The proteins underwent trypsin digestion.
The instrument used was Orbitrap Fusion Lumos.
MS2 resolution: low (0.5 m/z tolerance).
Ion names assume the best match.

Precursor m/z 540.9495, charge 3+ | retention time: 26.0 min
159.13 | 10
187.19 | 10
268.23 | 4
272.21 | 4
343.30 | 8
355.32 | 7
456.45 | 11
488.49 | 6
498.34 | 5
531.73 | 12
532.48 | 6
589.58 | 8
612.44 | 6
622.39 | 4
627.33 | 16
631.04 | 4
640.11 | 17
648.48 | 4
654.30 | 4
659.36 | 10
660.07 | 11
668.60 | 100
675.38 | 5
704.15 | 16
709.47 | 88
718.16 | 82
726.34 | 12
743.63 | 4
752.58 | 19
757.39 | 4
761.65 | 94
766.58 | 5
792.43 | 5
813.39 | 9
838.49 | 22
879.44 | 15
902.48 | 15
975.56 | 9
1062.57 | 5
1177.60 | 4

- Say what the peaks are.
  y2 at 272.21 | y4 at 456.45 | y6 at 612.44 | y7 at 709.47 | y8 at 838.49 | y9 at 975.56 | y9^2+ at 488.49 | y10 at 1062.57 | y10^2+ at 531.73 | y11 at 1177.60 | y11^2+ at 589.58 | y13^2+ at 668.60 | y14^2+ at 718.16 | y15^2+ at 761.65 | b2 at 187.19 | b14^2+ at 675.38 | y13-18^2+ at 659.36 | y15-18^2+ at 752.58 | b3-18 at 268.23 | a2 at 159.13 | y12^2+ or b13^2+ at 640.11

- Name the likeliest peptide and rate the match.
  {"VSVGTDSHEPGVIAPR": "very strong"}